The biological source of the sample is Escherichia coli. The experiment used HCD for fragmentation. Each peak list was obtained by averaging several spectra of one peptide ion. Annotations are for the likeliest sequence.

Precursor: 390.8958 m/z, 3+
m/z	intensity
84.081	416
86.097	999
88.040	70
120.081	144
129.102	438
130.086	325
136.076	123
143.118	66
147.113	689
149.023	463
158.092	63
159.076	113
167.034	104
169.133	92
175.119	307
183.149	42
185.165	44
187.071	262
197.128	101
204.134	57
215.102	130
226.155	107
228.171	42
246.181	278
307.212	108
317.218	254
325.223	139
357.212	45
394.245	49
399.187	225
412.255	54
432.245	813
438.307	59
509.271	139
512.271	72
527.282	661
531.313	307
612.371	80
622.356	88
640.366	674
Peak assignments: 147.113 -> y1 | 246.181 -> y2 | 317.218 -> y3 | 432.245 -> y4 | 531.313 -> y5 | 226.155 -> b2 | 325.223 -> b3 | 412.255 -> b4 | 527.282 -> b5 | 640.366 -> b6 | 129.102 -> y1-H2O | 130.086 -> y1-NH3 | 228.171 -> y2-H2O | 307.212 -> b3-H2O | 394.245 -> b4-H2O | 509.271 -> b5-H2O | 622.356 -> b6-H2O | 612.371 -> a6 | 159.076 -> int. DA-CO | 169.133 -> int. PV-CO | 187.071 -> int. DA | 197.128 -> int. PV | 215.102 -> int. VD | 399.187 -> int. PVSD | 512.271 -> int. PVSDL | 84.081 -> imm(K-NH3) | 86.097 -> imm(L/I) | 88.040 -> imm(D)
Putative peptide: KPVSDLVDAVK, confident
Modifications: none; Chemical formula: C52H91N13O17; Intensity explained: 84%